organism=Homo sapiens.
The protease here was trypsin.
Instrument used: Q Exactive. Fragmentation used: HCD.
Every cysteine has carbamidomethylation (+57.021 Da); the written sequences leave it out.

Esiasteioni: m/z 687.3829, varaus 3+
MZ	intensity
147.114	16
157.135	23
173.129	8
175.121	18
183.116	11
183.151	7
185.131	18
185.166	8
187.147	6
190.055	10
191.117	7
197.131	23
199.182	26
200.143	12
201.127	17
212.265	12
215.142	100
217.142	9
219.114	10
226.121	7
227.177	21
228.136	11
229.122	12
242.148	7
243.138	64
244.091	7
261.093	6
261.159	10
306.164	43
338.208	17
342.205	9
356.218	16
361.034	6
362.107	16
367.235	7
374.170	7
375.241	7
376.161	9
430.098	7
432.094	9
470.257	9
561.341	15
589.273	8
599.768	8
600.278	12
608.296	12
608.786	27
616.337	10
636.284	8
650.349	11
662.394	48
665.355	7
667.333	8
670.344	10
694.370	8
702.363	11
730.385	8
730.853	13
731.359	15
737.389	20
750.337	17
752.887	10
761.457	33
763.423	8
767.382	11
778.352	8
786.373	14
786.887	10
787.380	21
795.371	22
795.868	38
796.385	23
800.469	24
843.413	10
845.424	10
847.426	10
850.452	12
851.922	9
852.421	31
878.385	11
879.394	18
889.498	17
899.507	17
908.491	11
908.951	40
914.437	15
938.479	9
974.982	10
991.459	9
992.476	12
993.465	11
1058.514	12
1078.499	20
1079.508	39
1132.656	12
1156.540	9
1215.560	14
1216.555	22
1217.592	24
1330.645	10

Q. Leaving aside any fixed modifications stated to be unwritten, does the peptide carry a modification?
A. No, there is none to report.

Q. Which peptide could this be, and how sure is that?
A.
- ILDQPYDVNLQVTSVLSR: high

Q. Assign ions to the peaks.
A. y1 175.121; y3 375.241; y5 561.341; y6 662.394; y7 761.457; b2 227.177; b3 342.205; b4 470.257; b6 730.385; b7 845.424; b9 1058.514; y16-17^2 908.951; a2 199.182
Probably mixed in: EILLEMIHSIQNSQDMR, 3+, precursor 686.35. Ions: b2 243.138; y2 306.164; y5 636.284; y7 878.385; y9 1078.499; y10 1215.560